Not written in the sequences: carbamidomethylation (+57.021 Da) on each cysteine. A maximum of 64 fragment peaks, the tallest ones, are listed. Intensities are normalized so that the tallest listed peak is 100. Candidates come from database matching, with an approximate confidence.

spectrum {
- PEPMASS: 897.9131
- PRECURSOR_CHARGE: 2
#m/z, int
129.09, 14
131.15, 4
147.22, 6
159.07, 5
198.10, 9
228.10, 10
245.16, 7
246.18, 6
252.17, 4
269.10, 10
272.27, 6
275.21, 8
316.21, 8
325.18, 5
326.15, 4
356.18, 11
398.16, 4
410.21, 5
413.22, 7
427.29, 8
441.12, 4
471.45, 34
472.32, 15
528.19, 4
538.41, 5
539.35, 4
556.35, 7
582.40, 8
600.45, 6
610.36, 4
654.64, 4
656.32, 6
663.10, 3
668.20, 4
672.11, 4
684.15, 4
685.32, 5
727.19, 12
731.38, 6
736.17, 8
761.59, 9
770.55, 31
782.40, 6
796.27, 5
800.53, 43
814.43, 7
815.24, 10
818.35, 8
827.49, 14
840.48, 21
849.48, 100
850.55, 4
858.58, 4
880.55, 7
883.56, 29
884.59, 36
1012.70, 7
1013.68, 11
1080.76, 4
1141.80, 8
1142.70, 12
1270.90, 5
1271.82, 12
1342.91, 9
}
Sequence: SAS[+79.9663]QAEEEPSVEPVKK
Conf.: moderate
Could also be: S[+79.9663]ASQAEEEPSVEPVKK (very weak)
These differ only in where the modification sits.
From protein: Voltage-dependent L-type calcium channel subunit beta-2 (CACNB2, Q08289)
Location: 512-527
Species: Homo sapiens
Observed mass: 1793.812 Da
Fragment ions (top candidate): 471.45 -> y4, 883.56 -> y8, 129.09 -> y1-H2O, 356.18 -> b4-H3PO4, 228.10 -> b3-H3PO4, 427.29 -> b5-H3PO4, 582.40 -> y5-H2O, 275.21 -> y2, 1141.80 -> y10, 814.43 -> b8-H3PO4, 1012.70 -> y9, 556.35 -> b6-H3PO4, 600.45 -> y5, 147.22 -> y1, 159.07 -> b2, 685.32 -> b7-H3PO4, 131.15 -> a2

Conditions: The sample was taken from Homo sapiens. Sample conditions: material: fresh frozen brain tissue; clinical group: glioblastoma multiforme. Acquired on Orbitrap Fusion Lumos. The fragment scans are low resolution (about ±0.5 m/z).